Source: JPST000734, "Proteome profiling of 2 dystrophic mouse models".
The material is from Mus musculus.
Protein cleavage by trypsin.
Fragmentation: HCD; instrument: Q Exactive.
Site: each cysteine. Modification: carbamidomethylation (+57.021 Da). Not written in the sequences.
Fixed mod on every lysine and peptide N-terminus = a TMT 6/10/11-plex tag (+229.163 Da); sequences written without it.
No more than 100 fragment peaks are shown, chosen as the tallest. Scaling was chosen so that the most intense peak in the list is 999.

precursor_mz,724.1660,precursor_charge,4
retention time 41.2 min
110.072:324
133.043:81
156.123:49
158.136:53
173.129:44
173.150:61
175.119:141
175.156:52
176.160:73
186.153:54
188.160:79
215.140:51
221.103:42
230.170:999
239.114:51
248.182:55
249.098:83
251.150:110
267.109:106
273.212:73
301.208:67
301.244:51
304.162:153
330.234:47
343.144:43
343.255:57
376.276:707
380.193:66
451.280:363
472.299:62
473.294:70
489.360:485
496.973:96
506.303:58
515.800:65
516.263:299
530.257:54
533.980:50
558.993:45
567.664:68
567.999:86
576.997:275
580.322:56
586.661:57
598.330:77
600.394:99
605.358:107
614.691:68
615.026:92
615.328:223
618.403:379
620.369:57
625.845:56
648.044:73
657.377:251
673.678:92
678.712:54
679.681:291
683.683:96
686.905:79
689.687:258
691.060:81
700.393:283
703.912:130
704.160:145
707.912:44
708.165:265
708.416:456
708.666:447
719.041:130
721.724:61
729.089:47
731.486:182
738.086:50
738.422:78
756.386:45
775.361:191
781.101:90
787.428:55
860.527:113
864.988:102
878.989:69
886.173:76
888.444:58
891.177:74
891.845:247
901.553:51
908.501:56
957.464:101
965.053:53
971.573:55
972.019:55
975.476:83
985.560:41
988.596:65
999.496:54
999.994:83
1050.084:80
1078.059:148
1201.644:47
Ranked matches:
1) AQKDEEKM(ox)EIQEIQ(deam)LK, probability 0.99
Modified residues: oxidation on M8 and deamidation on Q14
Molecular formula: C115[13C]16H221N25[15N]4O40S
Calculated mass: 2892.6290 Da
Mass error: +2.1 ppm
Cleavages seen: 12 of 15
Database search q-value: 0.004
Taxon: Mus musculus
Precursor neutral mass: 2892.635 Da
Order taken from the database: Q2-D4, M8-E9
Fragment assignments:
m/z 230.170: whole tag
m/z 273.212: a1
m/z 301.208: b1
m/z 376.276: y1
m/z 451.280: b4(2+)
m/z 489.360: y2
m/z 506.303: b7(3+)
m/z 515.800: b5(2+)
m/z 580.322: b6(2+)
m/z 598.330: b9(3+)
m/z 600.394: y3-H2O
m/z 618.403: y3
m/z 678.712: b11(3+)
m/z 708.165: precursor-CH4SO(4+)
m/z 708.416: precursor-CH4SO(4+)+i
m/z 708.666: precursor-CH4SO(4+)+2i
m/z 721.724: b12(3+)
m/z 731.486: y4
m/z 860.527: y5
m/z 901.553: b4
m/z 988.596: y6